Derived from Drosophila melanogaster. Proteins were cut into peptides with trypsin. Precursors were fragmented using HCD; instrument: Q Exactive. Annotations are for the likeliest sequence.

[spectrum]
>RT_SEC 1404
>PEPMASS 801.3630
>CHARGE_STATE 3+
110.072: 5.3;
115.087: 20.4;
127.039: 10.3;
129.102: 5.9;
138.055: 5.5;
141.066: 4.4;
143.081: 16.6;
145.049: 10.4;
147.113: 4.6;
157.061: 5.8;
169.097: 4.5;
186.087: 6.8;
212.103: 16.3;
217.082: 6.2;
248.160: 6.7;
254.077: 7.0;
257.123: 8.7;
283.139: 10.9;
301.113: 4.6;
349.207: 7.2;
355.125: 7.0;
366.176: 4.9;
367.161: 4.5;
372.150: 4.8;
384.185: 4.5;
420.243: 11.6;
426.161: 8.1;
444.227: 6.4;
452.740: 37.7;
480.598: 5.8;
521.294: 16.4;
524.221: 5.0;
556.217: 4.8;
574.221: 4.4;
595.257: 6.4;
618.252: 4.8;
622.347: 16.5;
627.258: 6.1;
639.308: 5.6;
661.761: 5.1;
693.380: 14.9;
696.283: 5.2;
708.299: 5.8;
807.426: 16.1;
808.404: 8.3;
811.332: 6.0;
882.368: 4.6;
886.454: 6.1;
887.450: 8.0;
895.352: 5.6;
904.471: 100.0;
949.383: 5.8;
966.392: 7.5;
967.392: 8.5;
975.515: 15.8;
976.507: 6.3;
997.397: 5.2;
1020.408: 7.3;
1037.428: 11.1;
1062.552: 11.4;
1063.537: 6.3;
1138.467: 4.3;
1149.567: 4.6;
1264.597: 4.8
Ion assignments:
immonium H: 110.072
a2: 115.087
y1-H2O: 129.102
b2: 143.081
y1: 147.113
int AP: 169.097
int AN: 186.087
int PN: 212.103
int TD: 217.082
y2: 248.160
b3: 257.123
int APN: 283.139
int ANN[Deamidated]: 301.113
y3: 349.207
b4-NH3: 355.125
b4: 372.150
int PNAT: 384.185
y4: 420.243
b5-NH3: 426.161
y9-NH3^2: 444.227
y9^2: 452.740
y5: 521.294
b14-H2O^2: 618.252
y6: 622.347
b14^2: 627.258
b15-H2O^2: 661.761
y7: 693.380
b8: 708.299
y8: 807.426
b20-NH3^2: 882.368
y9-H2O: 886.454
y9-NH3: 887.450
y9: 904.471
b11-NH3: 949.383
b11: 966.392
b11 M+1: 967.392
y10: 975.515
b12-NH3: 1020.408
b12: 1037.428
y11: 1062.552
b13: 1138.467
y12: 1149.567
y13: 1264.597
ID: AANN[Deamidated]AAGHGSNATDSSAPNATTATTK
Chance of being right: 80%
Competing matches: AAN[Deamidated]NAAGHGSNATDSSAPNATTATTK, 20%
Observed mass: 2401.067 Da